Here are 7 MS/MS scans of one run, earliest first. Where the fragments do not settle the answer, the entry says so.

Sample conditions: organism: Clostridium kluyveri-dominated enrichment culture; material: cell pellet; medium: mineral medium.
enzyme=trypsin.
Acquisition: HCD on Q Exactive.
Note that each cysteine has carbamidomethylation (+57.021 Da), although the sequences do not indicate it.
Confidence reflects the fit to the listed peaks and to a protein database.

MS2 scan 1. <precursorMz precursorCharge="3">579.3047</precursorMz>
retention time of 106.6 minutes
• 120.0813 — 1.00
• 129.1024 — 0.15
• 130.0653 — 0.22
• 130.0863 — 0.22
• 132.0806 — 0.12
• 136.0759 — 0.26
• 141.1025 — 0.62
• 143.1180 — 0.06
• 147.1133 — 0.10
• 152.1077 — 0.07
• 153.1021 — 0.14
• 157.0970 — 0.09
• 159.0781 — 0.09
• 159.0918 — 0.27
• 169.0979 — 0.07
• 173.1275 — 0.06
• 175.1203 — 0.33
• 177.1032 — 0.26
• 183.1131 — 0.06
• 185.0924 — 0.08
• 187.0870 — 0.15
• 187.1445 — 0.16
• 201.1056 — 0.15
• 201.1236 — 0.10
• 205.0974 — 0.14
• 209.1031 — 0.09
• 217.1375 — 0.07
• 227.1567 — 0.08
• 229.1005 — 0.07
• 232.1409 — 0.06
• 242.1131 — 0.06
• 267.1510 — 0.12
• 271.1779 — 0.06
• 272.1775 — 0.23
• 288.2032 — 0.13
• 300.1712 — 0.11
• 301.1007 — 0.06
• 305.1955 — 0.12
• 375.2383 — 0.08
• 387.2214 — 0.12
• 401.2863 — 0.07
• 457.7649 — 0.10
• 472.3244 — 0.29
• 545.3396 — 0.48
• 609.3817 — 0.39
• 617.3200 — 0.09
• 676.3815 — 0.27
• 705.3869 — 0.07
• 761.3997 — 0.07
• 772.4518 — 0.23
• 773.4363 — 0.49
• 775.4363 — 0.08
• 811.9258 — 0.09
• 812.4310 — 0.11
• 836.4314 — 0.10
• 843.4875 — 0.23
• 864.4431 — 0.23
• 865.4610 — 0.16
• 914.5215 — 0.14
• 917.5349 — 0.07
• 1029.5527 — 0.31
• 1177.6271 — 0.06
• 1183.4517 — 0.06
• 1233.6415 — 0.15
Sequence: IWTTGFDAAYHAILR isolated at M+1 (near certain, 98%)
Modifications: none
Share of listed intensity explained: 47%
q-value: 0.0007
Observed mass: 1734.892 Da (M+1 peak)
Order not fixed by the main ion series: I1-W2, G5-F6
Fragment assignments: y1 (175.1203) | y2 (288.2032) | y3 (401.2863) | y4 (472.3244) | y5 (609.3817) | y5++ (305.1955) | y6 (772.4518) | y7 (843.4875) | y8 (914.5215) | y8++ (457.7649) | y9 (1029.5527) | y11 (1233.6415) | y11++ (617.3200) | b2 (300.1712) | y2-NH3 (271.1779) | a2 (272.1775) | TG internal (159.0781) | GF-CO internal (177.1032) | GF internal (205.0974) | HA internal (209.1031) | Imm-F (120.0813) | Imm-Y (136.0759) | Imm-W (159.0918)

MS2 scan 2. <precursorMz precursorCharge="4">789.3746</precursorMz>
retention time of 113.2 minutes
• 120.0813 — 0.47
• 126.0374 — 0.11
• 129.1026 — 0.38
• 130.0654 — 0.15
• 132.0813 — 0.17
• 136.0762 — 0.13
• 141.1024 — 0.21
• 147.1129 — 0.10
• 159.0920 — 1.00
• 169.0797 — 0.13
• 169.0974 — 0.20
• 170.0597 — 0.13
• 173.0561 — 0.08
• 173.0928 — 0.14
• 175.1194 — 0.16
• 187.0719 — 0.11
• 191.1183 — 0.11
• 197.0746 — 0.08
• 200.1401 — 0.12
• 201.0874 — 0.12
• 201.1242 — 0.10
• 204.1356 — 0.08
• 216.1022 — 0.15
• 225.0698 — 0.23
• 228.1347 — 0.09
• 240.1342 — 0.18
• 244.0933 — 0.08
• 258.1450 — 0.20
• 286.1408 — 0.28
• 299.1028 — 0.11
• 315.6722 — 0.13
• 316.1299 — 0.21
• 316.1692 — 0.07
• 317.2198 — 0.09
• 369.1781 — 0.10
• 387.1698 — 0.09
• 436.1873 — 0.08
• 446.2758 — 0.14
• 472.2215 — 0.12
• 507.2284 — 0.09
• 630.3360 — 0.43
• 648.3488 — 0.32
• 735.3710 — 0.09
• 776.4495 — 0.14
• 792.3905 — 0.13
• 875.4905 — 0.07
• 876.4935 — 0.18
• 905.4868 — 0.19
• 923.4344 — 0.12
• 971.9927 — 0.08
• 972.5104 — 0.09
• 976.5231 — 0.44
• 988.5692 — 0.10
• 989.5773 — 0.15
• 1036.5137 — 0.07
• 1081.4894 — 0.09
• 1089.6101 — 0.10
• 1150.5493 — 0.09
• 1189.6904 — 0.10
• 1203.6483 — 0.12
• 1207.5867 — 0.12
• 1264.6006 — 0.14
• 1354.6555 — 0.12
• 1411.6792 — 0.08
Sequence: DGLWEAFNNYHMGITAENIAEKW[+15.9949]GITR isolated at M+2 (toss-up, 60%)
Observed mass: 3153.469 Da (M+2 peak)
Fragment assignments: y1 (175.1194) | y4 (446.2758) | y5 (648.3488) | y6 (776.4495) | y7 (905.4868) | y8 (976.5231) | y9 (1089.6101) | y10 (1203.6483) | y17++ (971.9927) | b2 (173.0561) | b3 (286.1408) | b4 (472.2215) | y5-H2O (630.3360) | y5-H2O++ (315.6722) | a3 (258.1450) | TA internal (173.0928) | NI-CO internal (200.1401) | EA internal (201.0874) | NI internal (228.1347) | EN internal (244.0933) | WE internal (316.1299) | WEA internal (387.1698) | Imm-F (120.0813) | Imm-Y (136.0762) | Imm-W (159.0920)

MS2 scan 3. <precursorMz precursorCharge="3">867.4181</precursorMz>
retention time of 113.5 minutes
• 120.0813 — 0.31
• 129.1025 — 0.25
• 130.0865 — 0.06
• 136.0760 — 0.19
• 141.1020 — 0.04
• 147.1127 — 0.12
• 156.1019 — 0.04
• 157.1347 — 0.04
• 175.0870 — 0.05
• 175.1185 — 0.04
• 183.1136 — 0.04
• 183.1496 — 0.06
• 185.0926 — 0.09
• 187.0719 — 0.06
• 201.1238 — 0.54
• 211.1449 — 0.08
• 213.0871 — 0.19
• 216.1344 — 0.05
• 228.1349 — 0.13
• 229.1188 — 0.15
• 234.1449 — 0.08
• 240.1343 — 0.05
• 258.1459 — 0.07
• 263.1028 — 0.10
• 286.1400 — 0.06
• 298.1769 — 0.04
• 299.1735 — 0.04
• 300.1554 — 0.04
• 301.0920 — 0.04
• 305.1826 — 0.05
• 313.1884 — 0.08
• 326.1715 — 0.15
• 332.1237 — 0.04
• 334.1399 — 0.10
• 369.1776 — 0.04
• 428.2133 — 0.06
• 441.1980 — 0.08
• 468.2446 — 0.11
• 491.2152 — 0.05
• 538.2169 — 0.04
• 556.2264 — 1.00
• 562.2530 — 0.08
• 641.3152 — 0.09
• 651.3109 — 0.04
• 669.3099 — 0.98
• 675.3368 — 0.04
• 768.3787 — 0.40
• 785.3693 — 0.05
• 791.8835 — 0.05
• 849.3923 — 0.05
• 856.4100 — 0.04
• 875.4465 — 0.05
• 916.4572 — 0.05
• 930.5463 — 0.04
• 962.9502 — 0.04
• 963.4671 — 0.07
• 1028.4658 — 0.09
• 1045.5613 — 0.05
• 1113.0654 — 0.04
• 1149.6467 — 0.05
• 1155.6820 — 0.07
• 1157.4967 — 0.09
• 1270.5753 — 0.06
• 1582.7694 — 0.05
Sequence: DIFDALNIDPSKIEGDASTEYASK isolated at M+1 (very likely, 95%)
Modifications: none
Share of listed intensity explained: 41%
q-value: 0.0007
Observed mass: 2599.232 Da (M+1 peak)
Order not fixed by the main ion series: D1-I2, F3-D4, N7-I8, P10-K12, G15-D16, S18-E20
Fragment assignments: y1 (147.1127) | y2 (234.1449) | y3 (305.1826) | y4 (468.2446) | y7 (785.3693) | y8 (856.4100) | y10 (1028.4658) | y11 (1157.4967) | y12 (1270.5753) | y15 (1582.7694) | y15++ (791.8835) | y16++ (849.3923) | y18++ (962.9502) | b2 (229.1188) | b4 (491.2152) | b5 (562.2530) | b6 (675.3368) | y1-H2O (129.1025) | y1-NH3 (130.0865) | y2-H2O (216.1344) | a2 (201.1238) | ALN internal (299.1735) | DAL internal (300.1554) | PSK internal (313.1884) | IDP internal (326.1715) | FDA internal (334.1399) | DPSK internal (428.2133) | Imm-F (120.0813) | Imm-Y (136.0760)

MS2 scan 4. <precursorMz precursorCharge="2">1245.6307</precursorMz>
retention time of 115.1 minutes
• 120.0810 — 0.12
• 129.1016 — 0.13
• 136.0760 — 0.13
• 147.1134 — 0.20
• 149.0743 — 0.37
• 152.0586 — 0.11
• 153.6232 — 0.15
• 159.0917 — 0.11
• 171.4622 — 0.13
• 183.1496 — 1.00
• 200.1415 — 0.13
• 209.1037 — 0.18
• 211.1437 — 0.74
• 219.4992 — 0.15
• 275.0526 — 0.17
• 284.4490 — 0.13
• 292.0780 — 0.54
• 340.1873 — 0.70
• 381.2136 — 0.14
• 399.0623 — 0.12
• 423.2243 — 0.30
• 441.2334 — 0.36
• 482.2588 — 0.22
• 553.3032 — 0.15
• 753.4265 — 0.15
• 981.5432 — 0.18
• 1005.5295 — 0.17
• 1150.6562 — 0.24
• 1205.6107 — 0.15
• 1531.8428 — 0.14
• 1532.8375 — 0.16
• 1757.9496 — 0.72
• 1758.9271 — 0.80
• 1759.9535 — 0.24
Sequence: MCPIETPEGPNIGLINSLATYAK isolated at M+1 (very likely, 85%)
Modifications: only the fixed ones
Share of listed intensity explained: 44%
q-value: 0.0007
Observed mass: 2489.247 Da (M+1 peak)
Order not fixed by the main ion series: M1-C2, P3-T6, P7-E8, G9-I12, G13-N16, S17-L18, Y21-A22
Fragment assignments: y1 (147.1134) | y3 (381.2136) | y4 (482.2588) | y5 (553.3032) | y7 (753.4265) | y11 (1150.6562) | y15 (1531.8428) | y17 (1757.9496) | b2 (292.0780) | y1-H2O (129.1016) | y2-H2O (200.1415) | PIE internal (340.1873) | PIET internal (441.2334) | Imm-Y (136.0760) | y15 M+1 (1532.8375)

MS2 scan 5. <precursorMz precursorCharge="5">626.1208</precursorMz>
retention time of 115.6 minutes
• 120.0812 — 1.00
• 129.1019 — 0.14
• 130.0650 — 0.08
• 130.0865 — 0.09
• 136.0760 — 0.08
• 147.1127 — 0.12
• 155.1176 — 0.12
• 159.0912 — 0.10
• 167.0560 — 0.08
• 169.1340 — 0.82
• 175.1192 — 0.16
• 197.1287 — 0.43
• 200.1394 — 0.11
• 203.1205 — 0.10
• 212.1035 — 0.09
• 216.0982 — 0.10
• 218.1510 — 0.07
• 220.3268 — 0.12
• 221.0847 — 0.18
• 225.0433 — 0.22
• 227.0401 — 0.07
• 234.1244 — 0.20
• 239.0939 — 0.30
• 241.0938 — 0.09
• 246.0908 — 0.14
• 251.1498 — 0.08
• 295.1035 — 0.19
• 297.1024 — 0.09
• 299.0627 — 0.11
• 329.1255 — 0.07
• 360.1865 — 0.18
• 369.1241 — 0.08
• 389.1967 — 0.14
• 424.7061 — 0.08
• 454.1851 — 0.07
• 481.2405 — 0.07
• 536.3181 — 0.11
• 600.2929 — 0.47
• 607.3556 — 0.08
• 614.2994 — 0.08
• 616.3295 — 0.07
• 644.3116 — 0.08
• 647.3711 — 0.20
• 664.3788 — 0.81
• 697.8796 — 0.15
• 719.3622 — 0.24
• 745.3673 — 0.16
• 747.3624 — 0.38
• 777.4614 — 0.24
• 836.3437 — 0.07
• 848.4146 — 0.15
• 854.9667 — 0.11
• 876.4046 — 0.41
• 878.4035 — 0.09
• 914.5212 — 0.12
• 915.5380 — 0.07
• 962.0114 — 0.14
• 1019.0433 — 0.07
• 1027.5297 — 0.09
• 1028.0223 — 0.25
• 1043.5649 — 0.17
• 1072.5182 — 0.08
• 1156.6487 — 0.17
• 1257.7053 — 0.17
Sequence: MTRPNFEPVMNTAELHTIEHLGATFLR isolated at M+1 (near certain, 98%)
Modifications: none
Share of listed intensity explained: 64%
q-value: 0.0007
Observed mass: 3125.568 Da (M+1 peak)
Order not fixed by the main ion series: M1-R3, P4-N5, P8-V9, N11-L15, T24-L26
Fragment assignments: y1 (175.1192) | y4 (536.3181) | y5 (607.3556) | y6 (664.3788) | y7 (777.4614) | y8 (914.5212) | y9 (1043.5649) | y10 (1156.6487) | y11 (1257.7053) | y12++ (697.8796) | y17++ (962.0114) | y18++ (1027.5297) | b3 (389.1967) | b5 (600.2929) | b6 (747.3624) | b7 (876.4046) | b9 (1072.5182) | a6 (719.3622) | a7 (848.4146) | PV-CO internal (169.1340) | PV internal (197.1287) | PN internal (212.1035) | NT internal (216.0982) | MN internal (246.0908) | LH internal (251.1498) | ELHT internal (481.2405) | PVMNTA internal (614.2994) | Imm-F (120.0812) | y18++ M+1 (1028.0223)

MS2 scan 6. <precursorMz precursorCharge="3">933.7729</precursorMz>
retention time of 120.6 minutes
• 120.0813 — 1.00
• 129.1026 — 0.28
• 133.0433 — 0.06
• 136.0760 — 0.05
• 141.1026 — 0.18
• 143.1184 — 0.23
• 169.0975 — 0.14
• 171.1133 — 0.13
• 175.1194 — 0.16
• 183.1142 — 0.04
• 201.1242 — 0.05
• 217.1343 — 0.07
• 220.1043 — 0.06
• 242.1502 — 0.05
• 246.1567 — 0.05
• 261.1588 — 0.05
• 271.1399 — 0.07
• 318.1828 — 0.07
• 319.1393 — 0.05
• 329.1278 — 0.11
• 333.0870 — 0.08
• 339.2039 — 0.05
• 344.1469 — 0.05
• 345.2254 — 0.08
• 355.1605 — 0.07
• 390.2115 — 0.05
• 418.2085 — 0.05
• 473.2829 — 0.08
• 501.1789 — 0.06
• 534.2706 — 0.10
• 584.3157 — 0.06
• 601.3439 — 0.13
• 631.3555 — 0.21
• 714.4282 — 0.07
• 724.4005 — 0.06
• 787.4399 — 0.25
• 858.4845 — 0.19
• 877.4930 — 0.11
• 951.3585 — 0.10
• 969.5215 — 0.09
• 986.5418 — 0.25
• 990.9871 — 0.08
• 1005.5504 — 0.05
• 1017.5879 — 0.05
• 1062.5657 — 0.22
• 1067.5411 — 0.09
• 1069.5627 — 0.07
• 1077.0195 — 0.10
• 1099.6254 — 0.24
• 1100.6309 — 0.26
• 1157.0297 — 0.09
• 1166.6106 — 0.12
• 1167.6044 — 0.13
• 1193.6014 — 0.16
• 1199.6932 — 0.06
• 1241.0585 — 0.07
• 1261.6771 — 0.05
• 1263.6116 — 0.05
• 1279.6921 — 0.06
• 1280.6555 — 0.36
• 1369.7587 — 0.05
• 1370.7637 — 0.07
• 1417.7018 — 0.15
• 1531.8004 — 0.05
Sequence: GIFPACGDFSTDLHSMGQYIQQGLR isolated at M+1 (near certain, 99%)
Modifications: only the fixed ones
Share of listed intensity explained: 55%
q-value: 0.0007
Observed mass: 2798.297 Da (M+1 peak)
Order not fixed by the main ion series: G1-I2, P4-A5, G7-D8, F9-L13, G23-L24
Fragment assignments: y1 (175.1194) | y3 (345.2254) | y4 (473.2829) | y5 (601.3439) | y6 (714.4282) | y7 (877.4930) | y8 (1005.5504) | y9 (1062.5657) | y10 (1193.6014) | y11 (1280.6555) | y12 (1417.7018) | y17++ (990.9871) | y19++ (1077.0195) | y20++ (1157.0297) | y22++ (1241.0585) | b2 (171.1133) | b3 (318.1828) | y5-NH3 (584.3157) | y11-NH3 (1263.6116) | a2 (143.1184) | PA-CO internal (141.1026) | PA internal (169.0975) | IQ internal (242.1502) | IF internal (261.1588) | PAC internal (329.1278) | CGD internal (333.0870) | PACGD internal (501.1789) | Imm-F (120.0813) | Imm-C(cam) (133.0433) | Imm-Y (136.0760)

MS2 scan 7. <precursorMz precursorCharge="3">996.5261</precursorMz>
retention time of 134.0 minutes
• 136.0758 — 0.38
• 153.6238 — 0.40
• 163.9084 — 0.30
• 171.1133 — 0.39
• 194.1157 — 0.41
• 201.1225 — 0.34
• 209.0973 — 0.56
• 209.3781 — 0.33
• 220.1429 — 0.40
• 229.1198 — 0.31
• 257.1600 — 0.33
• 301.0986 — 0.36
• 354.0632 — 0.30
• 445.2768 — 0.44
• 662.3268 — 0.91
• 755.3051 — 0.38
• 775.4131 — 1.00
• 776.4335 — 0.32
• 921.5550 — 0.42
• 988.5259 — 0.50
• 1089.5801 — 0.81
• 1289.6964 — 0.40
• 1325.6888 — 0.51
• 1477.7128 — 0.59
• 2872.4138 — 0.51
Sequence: LDELKEALNEIGIAGMTVTNVLGCGIQK isolated at M+1 (very likely, 90%)
Modifications: only the fixed ones
Share of listed intensity explained: 51%
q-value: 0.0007
Observed mass: 2986.556 Da (M+1 peak)
Order not fixed by the main ion series: L1-D2, E3-G12, I13-M16, T17-V18, N20-V21, G23-C24, G25-K28
Fragment assignments: y4 (445.2768) | y6 (662.3268) | y7 (775.4131) | y9 (988.5259) | y10 (1089.5801) | y12 (1289.6964) | b2 (229.1198) | b12 (1325.6888) | y2-H2O (257.1600) | a2 (201.1225) | IG internal (171.1133)